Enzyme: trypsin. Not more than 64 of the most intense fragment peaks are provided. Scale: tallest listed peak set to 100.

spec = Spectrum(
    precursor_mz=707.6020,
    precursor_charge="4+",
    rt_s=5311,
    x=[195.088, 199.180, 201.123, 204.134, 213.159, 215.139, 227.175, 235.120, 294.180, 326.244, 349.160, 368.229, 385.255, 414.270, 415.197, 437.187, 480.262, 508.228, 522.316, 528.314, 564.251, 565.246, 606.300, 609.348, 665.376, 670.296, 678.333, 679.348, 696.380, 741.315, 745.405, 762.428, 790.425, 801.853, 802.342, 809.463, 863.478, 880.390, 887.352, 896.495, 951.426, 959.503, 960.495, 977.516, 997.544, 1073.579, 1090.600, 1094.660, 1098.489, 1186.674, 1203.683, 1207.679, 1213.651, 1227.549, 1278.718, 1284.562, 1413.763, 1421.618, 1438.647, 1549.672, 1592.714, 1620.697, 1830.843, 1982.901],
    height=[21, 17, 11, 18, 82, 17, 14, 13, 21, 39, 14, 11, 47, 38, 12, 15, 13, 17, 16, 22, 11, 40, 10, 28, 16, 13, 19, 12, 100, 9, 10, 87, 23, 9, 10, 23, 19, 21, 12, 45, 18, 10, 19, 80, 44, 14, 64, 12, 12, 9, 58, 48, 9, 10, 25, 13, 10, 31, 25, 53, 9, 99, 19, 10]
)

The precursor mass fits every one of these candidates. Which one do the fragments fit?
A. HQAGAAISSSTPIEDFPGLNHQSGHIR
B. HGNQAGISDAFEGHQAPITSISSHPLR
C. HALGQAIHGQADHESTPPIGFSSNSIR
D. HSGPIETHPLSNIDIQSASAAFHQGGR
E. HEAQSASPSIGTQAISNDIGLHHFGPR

Option B. In terms of matched b and y ions, the counts are 1 for A, 23 for B, 0 for C, 0 for D and 1 for E.

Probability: 0.99
Marked peaks: 385.255 -> y3, 522.316 -> y4, 609.348 -> y5, 696.380 -> y6, 809.463 -> y7, 896.495 -> y8, 997.544 -> y9, 1207.679 -> y11, 1278.718 -> y12, 195.088 -> b2, 437.187 -> b4, 508.228 -> b5, 565.246 -> b6, 678.333 -> b7, 880.390 -> b9, 951.426 -> b10, 1098.489 -> b11, 1227.549 -> b12, 1284.562 -> b13, 1421.618 -> b14, 1549.672 -> b15, 1620.697 -> b16, 1830.843 -> b18, 368.229 -> y3-NH3, 679.348 -> y6-NH3, 801.853 -> b16-H2O^2+, 802.342 -> b16-NH3^2+, 1592.714 -> a16, 201.123 -> IS internal, 215.139 -> IT internal, 235.120 -> HP internal